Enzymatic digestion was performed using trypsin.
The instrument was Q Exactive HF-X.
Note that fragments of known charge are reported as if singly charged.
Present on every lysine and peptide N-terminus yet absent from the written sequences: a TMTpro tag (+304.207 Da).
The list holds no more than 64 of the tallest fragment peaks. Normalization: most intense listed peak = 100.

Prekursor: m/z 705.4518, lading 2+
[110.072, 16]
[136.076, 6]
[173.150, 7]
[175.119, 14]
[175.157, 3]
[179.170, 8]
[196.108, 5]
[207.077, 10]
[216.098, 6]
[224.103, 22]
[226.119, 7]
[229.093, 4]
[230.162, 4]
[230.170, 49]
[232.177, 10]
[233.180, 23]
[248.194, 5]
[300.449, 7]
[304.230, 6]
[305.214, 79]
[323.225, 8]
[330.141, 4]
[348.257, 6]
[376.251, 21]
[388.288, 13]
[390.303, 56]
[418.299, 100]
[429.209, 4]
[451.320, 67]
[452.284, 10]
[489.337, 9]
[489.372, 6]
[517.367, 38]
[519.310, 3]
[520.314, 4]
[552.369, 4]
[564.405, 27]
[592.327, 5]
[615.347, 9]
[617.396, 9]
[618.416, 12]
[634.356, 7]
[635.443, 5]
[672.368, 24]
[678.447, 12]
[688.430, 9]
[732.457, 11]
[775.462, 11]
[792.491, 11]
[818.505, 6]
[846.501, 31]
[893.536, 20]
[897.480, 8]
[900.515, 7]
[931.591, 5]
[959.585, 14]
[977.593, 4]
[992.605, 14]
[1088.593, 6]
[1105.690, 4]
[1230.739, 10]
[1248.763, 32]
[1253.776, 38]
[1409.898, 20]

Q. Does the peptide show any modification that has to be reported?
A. No.

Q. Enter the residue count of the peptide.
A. Peptide length = 7 residues.

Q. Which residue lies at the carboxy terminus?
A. Residue: lysine (K).

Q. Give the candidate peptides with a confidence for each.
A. IVTNNLK
Confidence: 99%

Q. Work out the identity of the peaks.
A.
ion	m/z
y1	451.320
y2	564.405
y3	678.447
y4	792.491
y5	893.536
y6	992.605
b1	418.299
b2	517.367
b3	618.416
b4	732.457
b5	846.501
b6	959.585
y4-NH3	775.462
a1	390.303
a2	489.372
a5	818.505
a6	931.591
prec	1409.898
TN internal	216.098
NN internal	229.093
TNN internal	330.141
VTNN internal	429.209
cleaved tag	305.214

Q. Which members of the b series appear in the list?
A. b1, b2, b3, b4, b5 and b6.